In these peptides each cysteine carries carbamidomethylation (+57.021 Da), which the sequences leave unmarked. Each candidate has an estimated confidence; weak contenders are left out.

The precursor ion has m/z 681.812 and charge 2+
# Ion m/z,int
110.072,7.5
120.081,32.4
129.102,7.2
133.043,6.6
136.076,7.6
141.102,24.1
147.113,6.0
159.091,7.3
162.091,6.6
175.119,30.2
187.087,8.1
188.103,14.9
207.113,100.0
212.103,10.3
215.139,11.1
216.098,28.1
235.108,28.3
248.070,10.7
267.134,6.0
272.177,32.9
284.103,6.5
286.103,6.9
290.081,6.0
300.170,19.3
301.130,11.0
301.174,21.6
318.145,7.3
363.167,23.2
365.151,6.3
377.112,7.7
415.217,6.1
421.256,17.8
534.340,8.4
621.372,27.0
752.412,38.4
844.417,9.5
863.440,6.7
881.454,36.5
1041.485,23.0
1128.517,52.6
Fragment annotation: Imm-F (120.08) | Imm-C(cam) (133.04) | y1 (175.12) | a2 (207.11) | b2 (235.11) | internal-SC (248.07) | internal-CE (290.08) | internal-SCE (377.11) | y3 (421.26) | y4 (534.34) | y5 (621.37) | y6 (752.41) | y7-H2O (863.44) | y7 (881.45) | y8 (1041.49) | y9 (1128.52)
Best hit: SFSCEMSIFVR (near certain, 99%)
PTMs: only the fixed ones | Share of listed intensity explained: 59% | Bonds covered: 8 of 10 | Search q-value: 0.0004

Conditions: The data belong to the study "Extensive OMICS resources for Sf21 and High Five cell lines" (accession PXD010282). Species in the dataset: Spodoptera frugiperda and Trichoplusia ni. Recorded for this sample: strain: Sf21; material: cells; extract: tryptic peptides, high pH reversed-phase prefractionated; method: MaxQuant Andromeda peak list, HCD FTMS. Proteins were proteolysed with trypsin. Note that fragments of known charge are reported as if singly charged.